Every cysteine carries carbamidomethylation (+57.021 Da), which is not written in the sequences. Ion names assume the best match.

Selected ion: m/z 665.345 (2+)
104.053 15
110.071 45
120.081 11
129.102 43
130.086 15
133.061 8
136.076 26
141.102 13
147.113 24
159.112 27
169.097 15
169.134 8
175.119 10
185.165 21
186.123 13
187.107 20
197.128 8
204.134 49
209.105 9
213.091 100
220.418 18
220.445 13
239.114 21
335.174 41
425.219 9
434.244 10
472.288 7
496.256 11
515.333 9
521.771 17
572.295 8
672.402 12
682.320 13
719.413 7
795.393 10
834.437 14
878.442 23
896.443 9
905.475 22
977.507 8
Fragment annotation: 147.113 (y1 +K); 204.134 (y2 +G); 335.174 (y3 +M); 434.244 (y4 +V); 719.413 (y7 +ALT); 834.437 (y8 +N(deam)); 905.475 (y9 +A); 521.771 (y10^2+ +H); 572.295 (y11^2+ +T); 187.107 (b2 +SV); 425.219 (b4 +TH); 496.256 (b5 +A); 682.320 (b7 +N(deam)A); 795.393 (b8 +L); 896.443 (b9 +T); 129.102 (y1-18); 130.086 (y1-17); 186.123 (y2-18); 169.097 (b2-18); 878.442 (b9-18); 977.507 (b10-18); 159.112 (a2); 239.114 (int(TH)); 104.053 (imm M); 110.071 (imm H)
Best match: SVTHAN(deam)ALTVMGK
Estimated confidence: firm
Monoisotopic mass: 1328.6758 Da
Share of listed intensity explained: 64%
Backbone bonds with an ion: 11 of 12
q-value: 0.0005
Measured neutral mass: 1328.675 Da

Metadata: The proteins had been digested by trypsin. Data were collected with HCD fragmentation on Q Exactive HF.